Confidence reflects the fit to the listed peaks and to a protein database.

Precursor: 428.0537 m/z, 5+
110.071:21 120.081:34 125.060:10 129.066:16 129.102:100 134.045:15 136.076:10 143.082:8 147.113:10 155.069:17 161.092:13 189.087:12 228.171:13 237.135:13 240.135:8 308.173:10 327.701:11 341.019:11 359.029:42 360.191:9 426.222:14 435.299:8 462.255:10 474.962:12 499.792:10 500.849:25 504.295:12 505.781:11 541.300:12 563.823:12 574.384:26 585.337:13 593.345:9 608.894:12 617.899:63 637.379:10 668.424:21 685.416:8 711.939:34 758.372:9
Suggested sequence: AGVKQTESTSFLEKKVKKK 90%
Mods: none; Chemical formula: C95H166N26O29; Theoretical neutral mass: 2135.2314 Da; Mass error: +0.3 ppm; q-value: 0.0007; Protein match: Proteasome subunit alpha type-6 (PSMA6, P60900); Protein positions: 168-186; Organism: Homo sapiens; Observed mass: 2135.232 Da; Order taken from the database: A1-G2, V3-T6, L12-K18
Labelled peaks:
imm F	120.08
b2	129.07
y1-18	129.10
y1	147.11
y7-18^2	435.30
y12^3	474.96
y8^2	500.85
y9^2	574.38
b6	585.34
y10-18^2	608.89
y10^2	617.90
y11^2	668.42
y12^2	711.94

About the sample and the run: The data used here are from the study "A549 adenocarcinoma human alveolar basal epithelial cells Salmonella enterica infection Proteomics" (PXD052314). The study's record names Escherichia coli and Homo sapiens. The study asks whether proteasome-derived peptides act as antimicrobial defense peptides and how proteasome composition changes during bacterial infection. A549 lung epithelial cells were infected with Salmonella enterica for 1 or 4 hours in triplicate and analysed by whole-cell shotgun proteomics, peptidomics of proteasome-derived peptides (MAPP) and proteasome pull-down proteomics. Sample details: strain: A549; material: cells. Digestion enzyme: none used. Spectra were recorded on Orbitrap Exploris 480 using HCD fragmentation.